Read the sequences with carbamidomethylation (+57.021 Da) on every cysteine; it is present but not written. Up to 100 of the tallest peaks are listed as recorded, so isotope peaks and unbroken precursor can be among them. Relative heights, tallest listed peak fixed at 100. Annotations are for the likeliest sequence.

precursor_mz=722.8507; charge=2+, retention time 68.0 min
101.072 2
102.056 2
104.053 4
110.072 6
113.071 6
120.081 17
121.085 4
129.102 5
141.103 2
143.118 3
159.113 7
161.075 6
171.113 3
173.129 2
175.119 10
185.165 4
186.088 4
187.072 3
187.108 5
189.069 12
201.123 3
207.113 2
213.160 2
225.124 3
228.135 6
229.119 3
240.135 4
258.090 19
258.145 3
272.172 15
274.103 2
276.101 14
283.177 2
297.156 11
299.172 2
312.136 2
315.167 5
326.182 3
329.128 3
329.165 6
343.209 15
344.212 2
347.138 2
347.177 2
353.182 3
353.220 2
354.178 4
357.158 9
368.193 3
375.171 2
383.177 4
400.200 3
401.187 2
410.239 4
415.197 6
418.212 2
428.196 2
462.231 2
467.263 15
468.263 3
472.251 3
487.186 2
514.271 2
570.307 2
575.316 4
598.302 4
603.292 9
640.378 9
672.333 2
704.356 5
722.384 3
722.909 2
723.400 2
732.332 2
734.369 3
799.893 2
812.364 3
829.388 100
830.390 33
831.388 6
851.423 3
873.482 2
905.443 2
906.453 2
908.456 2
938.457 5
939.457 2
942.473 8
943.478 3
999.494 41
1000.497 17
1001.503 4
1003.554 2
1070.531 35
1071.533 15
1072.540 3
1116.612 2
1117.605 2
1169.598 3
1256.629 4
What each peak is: y1 = 175.119, y3 = 343.209, y4 = 472.251, y5 = 603.292, y6 = 732.332, y7 = 829.388, y7^2 = 415.197, y8 = 942.473, y9 = 999.494, y10 = 1070.531, y11 = 1169.598, y12 = 1256.629, b2 = 189.069, b3 = 276.101, b4 = 375.171, y3-NH3 = 326.182, y7-NH3 = 812.364, b3-H2O = 258.090, b4-H2O = 357.158, b5-H2O = 428.196, b7-H2O = 598.302, a2 = 161.075, a4 = 347.177, internal-VA-CO = 143.118, internal-SV-CO = 159.113, internal-VA = 171.113, internal-SV = 187.108, internal-VAG = 228.135, internal-SVA-H2O = 240.135, internal-SVA = 258.145, internal-SVAG = 315.167, internal-PEME = 487.186, immonium E = 102.056, immonium M = 104.053, y3 isotope = 344.212, y7 isotope = 830.390, y7 2nd isotope = 831.388, y8 isotope = 943.478, y9 isotope = 1000.497, y9 2nd isotope = 1001.503, y10 isotope = 1071.533, y10 2nd isotope = 1072.540
Potential peptides:
  GMSVAGLPEMEPAR 99%
Mods: none
Elemental formula: C60H101N17O20S2
Error: +1.3 ppm
Cleavages seen: 11 of 13
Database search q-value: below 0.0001
Source protein: HAD-superfamily hydrolase, subfamily IA, variant 3 (Pden_0791, A1B059)
Position in protein: 26-39
Taxon: Paracoccus denitrificans
Residues whose order the peaks leave open: G1-M2, P12-A13

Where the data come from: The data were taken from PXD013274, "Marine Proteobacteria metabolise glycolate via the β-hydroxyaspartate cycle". Derived from Paracoccus denitrificans PD1222. Sample conditions: strain: PD1222; material: cells; time: mid-exponential phase; extract: SDS lysate, tryptic peptides (SP3). Digest: trypsin. Run on Q Exactive.